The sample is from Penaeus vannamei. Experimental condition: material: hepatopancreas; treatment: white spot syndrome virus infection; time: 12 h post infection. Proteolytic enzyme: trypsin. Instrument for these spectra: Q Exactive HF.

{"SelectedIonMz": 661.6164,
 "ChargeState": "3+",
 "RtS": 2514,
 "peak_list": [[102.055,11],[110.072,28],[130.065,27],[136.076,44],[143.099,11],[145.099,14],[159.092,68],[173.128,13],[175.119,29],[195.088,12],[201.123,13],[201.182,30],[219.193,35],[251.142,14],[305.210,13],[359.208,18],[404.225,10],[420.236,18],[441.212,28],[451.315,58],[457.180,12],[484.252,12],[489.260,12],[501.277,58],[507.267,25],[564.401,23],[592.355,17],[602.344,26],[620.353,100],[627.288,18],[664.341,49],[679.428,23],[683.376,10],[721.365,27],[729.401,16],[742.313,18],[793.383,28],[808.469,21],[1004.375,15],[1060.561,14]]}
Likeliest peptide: HGFDGLDM(+15.99)DWEYPTQR
Assignment confidence: secure
Formula: C87H119N23O29S; Theoretical neutral mass: 1981.8265 Da; Precursor mass error: +0.5 ppm; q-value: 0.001; Stretches of unproven order: H1-G2, F3-D4, G5-L6, M8-D9, T14-Q15
Peak annotations: 102.055 E immonium, 110.072 H immonium, 136.076 Y immonium, 159.092 W immonium, 175.119 y1, 195.088 b2, 251.142 y4++, 404.225 y3, 457.180 b4, 484.252 y4-NH3, 501.277 y4, 627.288 b6, 664.341 y5, 742.313 b7, 793.383 y6, 1004.375 b9